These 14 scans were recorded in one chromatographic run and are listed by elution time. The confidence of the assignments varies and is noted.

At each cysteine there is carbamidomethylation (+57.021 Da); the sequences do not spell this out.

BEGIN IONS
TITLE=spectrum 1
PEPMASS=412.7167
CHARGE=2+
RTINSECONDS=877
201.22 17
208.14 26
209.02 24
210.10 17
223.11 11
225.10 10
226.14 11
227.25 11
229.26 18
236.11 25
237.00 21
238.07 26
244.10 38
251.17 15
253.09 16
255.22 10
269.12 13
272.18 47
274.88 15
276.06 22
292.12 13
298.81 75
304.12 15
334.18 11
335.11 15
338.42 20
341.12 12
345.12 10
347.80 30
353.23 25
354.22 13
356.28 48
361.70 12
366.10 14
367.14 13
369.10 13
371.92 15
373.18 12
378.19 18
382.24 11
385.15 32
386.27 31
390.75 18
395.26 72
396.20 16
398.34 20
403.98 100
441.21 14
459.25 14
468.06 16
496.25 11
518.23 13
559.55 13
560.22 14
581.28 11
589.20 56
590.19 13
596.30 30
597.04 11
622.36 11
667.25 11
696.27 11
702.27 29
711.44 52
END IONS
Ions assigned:
* 244.10 = y2
* 345.12 = y3
* 459.25 = y4
* 596.30 = y5
* 298.81 = y5 2+
* 711.44 = y6
* 356.28 = y6 2+
* 229.26 = b2
* 366.10 = b3
* 581.28 = b5
* 226.14 = y2-H2O
* 201.22 = a2
* 403.98 = precursor-H2O 2+
Assignment: IDHNTPK, probability 80% / other, probability 20%

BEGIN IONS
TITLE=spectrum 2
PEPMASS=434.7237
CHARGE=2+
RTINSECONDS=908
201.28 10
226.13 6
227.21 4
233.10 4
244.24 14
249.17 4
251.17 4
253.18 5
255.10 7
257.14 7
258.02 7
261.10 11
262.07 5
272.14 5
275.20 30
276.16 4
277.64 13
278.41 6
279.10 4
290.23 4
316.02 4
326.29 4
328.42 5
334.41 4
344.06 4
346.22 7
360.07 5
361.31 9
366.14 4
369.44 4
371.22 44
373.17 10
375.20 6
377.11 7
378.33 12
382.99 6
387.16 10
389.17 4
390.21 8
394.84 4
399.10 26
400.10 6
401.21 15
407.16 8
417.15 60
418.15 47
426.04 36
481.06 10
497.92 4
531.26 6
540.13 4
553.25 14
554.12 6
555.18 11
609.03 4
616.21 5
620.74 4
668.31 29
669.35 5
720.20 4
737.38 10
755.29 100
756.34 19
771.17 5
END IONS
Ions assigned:
* 275.20 = y2
* 390.21 = y3
* 553.25 = y4
* 277.64 = y4 2+
* 668.31 = y5
* 755.29 = y6
* 378.33 = y6 2+
* 201.28 = b2
* 257.14 = y2-H2O
* 373.17 = y3-NH3
* 737.38 = y6-H2O
* 426.04 = precursor-H2O 2+
* 554.12 = y4 iso1
* 669.35 = y5 iso1
* 756.34 = y6 iso1
Assignment: ISDYDKK, probability 90%
Calculated mass: 867.4338 Da | Share of listed intensity explained: 41% | Bond coverage: 5 of 6 | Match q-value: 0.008 | Protein's organism: Bacillus subtilis | Order not shown by the fragments: none

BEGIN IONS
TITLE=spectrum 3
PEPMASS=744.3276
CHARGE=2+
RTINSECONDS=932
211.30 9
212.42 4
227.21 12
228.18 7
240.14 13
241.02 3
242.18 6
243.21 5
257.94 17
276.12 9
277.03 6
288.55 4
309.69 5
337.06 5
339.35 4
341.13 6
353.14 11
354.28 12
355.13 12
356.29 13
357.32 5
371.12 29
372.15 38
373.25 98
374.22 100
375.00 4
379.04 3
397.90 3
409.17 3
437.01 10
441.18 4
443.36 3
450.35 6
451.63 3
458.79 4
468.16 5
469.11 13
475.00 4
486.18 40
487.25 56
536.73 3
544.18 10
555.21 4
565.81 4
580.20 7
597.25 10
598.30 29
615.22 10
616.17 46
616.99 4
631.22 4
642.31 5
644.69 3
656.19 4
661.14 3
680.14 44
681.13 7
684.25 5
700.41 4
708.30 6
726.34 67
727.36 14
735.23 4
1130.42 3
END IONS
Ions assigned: none
Assignment: not identified

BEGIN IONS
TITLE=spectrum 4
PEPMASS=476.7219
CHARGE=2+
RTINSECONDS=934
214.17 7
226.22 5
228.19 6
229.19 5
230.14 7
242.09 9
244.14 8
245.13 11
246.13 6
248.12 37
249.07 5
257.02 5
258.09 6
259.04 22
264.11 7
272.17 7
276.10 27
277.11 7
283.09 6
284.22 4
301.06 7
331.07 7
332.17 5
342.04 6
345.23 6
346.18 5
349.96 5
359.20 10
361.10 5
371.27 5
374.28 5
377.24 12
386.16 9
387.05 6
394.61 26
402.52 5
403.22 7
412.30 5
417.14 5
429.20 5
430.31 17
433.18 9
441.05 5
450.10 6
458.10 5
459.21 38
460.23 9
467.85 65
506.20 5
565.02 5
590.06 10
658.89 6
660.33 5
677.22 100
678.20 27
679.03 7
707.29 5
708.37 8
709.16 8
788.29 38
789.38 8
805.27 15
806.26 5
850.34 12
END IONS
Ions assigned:
* 377.24 = y3
* 506.20 = y4
* 677.22 = y6
* 805.27 = y7
* 276.10 = b2
* 230.14 = y2-H2O
* 359.20 = y3-H2O
* 660.33 = y6-NH3
* 258.09 = b2-H2O
* 259.04 = b2-NH3
* 429.20 = b4-H2O
* 248.12 = y2 or a2
* 788.29 = b7-H2O or y7-NH3
* 467.85 = precursor-H2O 2+
* 678.20 = y6 iso1
Assignment: FQGNEETK, probability 95%
Calculated mass: 951.4298 Da | Share of listed intensity explained: 50% | Bond coverage: 4 of 7 | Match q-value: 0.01 | Protein's organism: Bacillus subtilis | Order not shown by the fragments: G3-N4, E6-K8

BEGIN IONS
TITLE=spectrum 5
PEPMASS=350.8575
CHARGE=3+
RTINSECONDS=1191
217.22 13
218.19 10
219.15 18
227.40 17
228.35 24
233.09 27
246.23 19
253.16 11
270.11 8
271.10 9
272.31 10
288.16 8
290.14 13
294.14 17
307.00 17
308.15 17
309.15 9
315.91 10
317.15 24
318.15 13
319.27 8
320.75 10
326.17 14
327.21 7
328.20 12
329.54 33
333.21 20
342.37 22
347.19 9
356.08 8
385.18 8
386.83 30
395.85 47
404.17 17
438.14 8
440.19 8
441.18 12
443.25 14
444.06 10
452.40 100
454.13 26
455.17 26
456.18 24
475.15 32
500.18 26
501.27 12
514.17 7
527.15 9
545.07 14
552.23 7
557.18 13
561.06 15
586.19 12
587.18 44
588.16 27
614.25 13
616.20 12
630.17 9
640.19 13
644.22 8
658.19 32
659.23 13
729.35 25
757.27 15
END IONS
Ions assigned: none
Assignment: no reliable match

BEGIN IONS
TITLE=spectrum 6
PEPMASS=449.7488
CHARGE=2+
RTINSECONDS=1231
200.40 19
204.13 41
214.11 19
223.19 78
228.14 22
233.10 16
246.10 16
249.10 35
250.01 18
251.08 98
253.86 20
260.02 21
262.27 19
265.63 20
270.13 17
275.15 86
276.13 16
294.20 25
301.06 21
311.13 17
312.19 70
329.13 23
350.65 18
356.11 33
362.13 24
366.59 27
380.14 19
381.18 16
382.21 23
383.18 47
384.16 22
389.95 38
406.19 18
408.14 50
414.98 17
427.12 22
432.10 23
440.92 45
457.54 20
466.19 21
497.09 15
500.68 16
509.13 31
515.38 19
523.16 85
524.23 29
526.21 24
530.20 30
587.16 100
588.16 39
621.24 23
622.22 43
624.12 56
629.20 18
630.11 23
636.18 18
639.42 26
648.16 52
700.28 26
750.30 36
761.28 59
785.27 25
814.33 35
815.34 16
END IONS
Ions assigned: none
Assignment: no confident match

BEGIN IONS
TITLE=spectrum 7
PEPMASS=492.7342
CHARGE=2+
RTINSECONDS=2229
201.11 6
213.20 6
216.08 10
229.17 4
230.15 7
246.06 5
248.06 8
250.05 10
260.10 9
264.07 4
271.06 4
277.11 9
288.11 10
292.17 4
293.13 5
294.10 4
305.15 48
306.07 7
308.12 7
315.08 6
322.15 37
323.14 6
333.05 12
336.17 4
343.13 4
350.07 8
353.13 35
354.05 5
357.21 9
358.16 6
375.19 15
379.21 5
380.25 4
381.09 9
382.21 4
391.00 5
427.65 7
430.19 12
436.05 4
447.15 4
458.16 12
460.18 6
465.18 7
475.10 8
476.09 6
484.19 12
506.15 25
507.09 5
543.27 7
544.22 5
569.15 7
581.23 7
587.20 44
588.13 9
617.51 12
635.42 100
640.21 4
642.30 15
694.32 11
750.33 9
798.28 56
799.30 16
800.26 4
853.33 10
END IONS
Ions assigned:
* 288.11 = y2
* 375.19 = y3
* 506.15 = y4
* 635.42 = y5
* 798.28 = y6
* 350.07 = b2
* 271.06 = y2-NH3
* 357.21 = y3-H2O
* 333.05 = b2-NH3
* 322.15 = a2
* 507.09 = y4 iso1
* 799.30 = y6 iso1
Assignment: WYEMSIR, probability 90%
Calculated mass: 983.4535 Da | Share of listed intensity explained: 39% | Bond coverage: 5 of 6 | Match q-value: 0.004 | Protein's organism: Bacillus subtilis | Order not shown by the fragments: I6-R7

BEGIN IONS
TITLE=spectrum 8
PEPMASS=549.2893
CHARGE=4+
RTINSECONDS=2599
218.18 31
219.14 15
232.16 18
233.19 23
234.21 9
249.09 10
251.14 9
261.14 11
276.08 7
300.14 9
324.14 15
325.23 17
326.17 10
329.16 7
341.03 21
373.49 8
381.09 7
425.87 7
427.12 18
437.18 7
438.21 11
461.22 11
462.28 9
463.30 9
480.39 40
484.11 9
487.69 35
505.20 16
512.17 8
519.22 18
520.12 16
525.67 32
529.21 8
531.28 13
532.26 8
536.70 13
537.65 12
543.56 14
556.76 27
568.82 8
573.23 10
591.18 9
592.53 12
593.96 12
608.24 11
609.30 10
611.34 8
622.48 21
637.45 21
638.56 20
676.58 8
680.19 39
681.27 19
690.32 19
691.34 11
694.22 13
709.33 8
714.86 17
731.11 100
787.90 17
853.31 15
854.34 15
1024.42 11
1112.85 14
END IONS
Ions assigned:
* 276.08 = y2
* 531.28 = y10 2+
* 519.22 = b5
* 324.14 = b6 2+
* 568.82 = b16 3+
* 611.34 = b18 3+
* 1024.42 = b20 2+
* 249.09 = a2
* 592.53 = b17 3+ or y6
Assignment: LYNGAKATQDAIDKLTAGSEK, probability 35% / other, probability 65%

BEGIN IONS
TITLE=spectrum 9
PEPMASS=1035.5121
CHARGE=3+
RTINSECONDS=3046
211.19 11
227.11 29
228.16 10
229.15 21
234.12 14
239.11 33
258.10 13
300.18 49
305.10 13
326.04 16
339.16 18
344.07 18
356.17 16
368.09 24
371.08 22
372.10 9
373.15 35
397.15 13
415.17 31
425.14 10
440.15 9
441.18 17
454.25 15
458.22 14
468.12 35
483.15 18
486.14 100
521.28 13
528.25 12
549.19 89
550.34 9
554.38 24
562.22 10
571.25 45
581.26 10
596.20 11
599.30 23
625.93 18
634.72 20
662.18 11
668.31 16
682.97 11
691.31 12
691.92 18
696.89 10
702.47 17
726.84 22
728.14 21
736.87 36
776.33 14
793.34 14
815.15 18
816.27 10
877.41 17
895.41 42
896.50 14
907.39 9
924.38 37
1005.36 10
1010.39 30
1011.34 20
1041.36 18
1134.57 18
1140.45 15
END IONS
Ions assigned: none
Assignment: none found

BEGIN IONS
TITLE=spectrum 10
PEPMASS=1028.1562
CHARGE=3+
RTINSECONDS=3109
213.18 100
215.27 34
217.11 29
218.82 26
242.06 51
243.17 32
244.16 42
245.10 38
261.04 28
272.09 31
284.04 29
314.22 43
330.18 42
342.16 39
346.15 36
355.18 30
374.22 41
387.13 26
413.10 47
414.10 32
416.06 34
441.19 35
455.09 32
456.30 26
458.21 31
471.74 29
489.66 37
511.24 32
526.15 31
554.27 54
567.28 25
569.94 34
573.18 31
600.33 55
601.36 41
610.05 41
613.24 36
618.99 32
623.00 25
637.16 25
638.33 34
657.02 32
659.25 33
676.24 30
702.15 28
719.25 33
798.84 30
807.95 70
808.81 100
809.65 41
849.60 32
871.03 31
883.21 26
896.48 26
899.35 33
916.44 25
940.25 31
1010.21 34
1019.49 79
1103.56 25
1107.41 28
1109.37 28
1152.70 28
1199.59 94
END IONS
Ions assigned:
* 261.04 = y2
* 374.22 = y3
* 1199.59 = y11
* 217.11 = b2
* 330.18 = b3
* 471.74 = b9 2+
Assignment: TDLIQSNGLSGAMFWDFSGDSHQTLLNK, probability 85% / other, probability 15%
Calculated mass: 3081.4502 Da | Share of listed intensity explained: 11% | Bond coverage: 6 of 27 | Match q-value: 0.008 | Protein's organism: Bacillus subtilis | Order not shown by the fragments: T1-D2, I4-L9, S10-F17, S18-L25, N27-K28

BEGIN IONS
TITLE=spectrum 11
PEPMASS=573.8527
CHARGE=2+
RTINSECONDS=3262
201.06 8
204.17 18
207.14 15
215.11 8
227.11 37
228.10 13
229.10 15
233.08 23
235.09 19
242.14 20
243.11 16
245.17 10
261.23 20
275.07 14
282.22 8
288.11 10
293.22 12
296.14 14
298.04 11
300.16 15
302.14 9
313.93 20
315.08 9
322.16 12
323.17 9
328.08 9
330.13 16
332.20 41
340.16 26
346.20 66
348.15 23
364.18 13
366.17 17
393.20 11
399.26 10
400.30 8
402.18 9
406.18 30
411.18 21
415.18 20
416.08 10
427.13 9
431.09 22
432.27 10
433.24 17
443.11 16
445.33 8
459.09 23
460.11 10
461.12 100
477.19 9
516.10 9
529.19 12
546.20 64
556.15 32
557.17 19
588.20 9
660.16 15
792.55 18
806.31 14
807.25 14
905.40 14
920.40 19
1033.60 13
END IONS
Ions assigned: none
Assignment: unidentified

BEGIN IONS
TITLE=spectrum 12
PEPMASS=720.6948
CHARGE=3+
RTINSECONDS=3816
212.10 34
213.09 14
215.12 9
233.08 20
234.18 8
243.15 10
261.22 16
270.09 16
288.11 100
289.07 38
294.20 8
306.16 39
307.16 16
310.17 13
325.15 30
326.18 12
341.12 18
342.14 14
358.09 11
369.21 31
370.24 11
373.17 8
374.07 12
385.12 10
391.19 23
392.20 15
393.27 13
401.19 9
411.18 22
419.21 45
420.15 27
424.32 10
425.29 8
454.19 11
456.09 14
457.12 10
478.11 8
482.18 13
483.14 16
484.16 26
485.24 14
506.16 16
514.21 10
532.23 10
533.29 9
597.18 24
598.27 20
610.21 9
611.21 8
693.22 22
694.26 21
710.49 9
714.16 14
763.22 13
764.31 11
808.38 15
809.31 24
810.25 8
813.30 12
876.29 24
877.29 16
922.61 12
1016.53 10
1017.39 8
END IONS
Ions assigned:
* 294.20 = y2
* 514.21 = y4
* 813.30 = y7
* 506.16 = b4
* 763.22 = b7
* 876.29 = b8
* 341.12 = b3-H2O
* 478.11 = a4
* 877.29 = b8 iso1
Assignment: SDRFDAAIIEDIVAEGYFK as its M+1 isotope, probability 30% / DVAFTFQRFLELGDNPYK, probability 5% / other, probability 65%
More than one sequence is compatible with the scan.

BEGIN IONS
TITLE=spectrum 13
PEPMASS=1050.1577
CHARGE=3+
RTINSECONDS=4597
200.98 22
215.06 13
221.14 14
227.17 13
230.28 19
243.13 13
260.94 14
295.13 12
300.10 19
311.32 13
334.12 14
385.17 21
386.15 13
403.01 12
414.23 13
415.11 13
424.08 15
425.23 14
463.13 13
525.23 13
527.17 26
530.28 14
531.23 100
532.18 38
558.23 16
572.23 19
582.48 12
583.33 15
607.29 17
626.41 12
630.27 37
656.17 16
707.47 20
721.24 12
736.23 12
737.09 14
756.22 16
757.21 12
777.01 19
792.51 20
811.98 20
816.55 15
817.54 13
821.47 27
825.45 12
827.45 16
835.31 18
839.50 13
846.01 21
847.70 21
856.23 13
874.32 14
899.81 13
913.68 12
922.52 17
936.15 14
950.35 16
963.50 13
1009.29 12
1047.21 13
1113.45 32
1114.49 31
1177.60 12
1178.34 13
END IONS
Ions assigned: none
Assignment: unidentified

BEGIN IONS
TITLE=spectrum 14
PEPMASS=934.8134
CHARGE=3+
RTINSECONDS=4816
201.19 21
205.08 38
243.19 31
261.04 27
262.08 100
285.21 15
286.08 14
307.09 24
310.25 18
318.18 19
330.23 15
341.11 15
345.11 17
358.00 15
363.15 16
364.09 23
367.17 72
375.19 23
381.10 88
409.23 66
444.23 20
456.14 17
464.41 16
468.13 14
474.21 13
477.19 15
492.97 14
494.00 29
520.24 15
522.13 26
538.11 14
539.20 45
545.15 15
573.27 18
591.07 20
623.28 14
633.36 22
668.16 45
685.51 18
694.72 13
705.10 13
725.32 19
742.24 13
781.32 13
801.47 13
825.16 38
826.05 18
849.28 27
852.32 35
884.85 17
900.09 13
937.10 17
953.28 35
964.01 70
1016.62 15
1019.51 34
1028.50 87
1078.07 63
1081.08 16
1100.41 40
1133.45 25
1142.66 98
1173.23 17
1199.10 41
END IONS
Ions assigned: none
Assignment: no peptide assigned

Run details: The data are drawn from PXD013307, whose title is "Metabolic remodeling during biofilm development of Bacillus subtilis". The sample under study is from Bacillus subtilis subsp. subtilis NCIB 3610 = ATCC 6051 = DSM 10. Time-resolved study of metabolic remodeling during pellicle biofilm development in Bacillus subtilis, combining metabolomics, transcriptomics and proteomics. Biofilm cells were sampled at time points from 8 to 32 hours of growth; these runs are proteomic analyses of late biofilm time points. Experimental condition: strain: NCIB 3610; material: pellicle biofilm cells; time: 28 h. Protease: trypsin. Tandem mass spectra were obtained by HCD. The fragment scans are low resolution (about ±0.5 m/z).